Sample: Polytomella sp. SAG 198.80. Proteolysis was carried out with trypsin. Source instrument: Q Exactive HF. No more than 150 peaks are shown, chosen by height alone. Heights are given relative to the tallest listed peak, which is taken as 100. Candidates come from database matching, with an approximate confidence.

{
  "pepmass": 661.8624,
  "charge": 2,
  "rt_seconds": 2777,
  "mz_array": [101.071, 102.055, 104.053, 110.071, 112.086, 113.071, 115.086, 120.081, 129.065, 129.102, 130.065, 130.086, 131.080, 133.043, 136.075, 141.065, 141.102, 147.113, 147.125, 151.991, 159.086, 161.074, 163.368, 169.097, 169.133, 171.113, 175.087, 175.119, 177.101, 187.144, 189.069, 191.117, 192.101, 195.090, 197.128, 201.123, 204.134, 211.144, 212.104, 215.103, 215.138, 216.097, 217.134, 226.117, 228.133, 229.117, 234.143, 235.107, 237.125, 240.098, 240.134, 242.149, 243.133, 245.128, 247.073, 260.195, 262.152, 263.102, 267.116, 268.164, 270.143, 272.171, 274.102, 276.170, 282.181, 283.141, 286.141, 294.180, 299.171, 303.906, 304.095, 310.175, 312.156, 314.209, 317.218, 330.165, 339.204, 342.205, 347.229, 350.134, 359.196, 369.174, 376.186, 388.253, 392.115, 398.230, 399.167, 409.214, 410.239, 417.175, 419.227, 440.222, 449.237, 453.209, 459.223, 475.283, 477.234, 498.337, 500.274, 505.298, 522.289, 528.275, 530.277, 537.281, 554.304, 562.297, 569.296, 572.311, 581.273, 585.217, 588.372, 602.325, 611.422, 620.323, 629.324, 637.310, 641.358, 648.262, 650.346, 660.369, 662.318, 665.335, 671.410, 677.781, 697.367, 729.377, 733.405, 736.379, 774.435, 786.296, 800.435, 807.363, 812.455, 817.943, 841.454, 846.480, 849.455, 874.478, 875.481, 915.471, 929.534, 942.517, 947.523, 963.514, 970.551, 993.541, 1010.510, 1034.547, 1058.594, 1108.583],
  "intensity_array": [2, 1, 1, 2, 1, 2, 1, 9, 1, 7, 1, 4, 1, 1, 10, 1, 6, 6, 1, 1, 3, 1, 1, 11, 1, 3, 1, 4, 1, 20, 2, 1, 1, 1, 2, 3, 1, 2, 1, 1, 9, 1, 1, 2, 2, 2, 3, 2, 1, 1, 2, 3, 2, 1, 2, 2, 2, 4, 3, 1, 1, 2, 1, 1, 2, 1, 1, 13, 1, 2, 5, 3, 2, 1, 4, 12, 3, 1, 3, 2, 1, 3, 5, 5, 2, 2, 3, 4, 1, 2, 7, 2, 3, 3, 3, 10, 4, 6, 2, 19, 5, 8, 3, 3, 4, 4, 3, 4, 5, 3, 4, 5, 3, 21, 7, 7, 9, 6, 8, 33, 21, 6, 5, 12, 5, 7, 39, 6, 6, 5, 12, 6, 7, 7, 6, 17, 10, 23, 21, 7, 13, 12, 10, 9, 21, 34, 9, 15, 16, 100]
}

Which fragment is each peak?
147.113,y_1 +K
234.143,y_2 +S
347.229,y_3 +L
505.298,y_5 +GT
620.323,y_6 +D
733.405,y_7 +L
846.480,y_8 +I
1108.583,y_10 +DF
215.138,b_2 +TL
330.165,b_3 +D
477.234,b_4 +F
129.102,y_1-18
130.086,y_1-17
197.128,b_2-18
312.156,b_3-18
459.223,b_4-18
572.311,b_5-18
187.144,a_2
449.237,a_4
274.102,int DGT
286.141,int LDG
376.186,int LDF
120.081,Imm-F

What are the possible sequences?
TLDFILDGTLSK 99%

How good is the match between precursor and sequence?
Since the calculated m/z is 661.8637, the error works out to -2.0 ppm.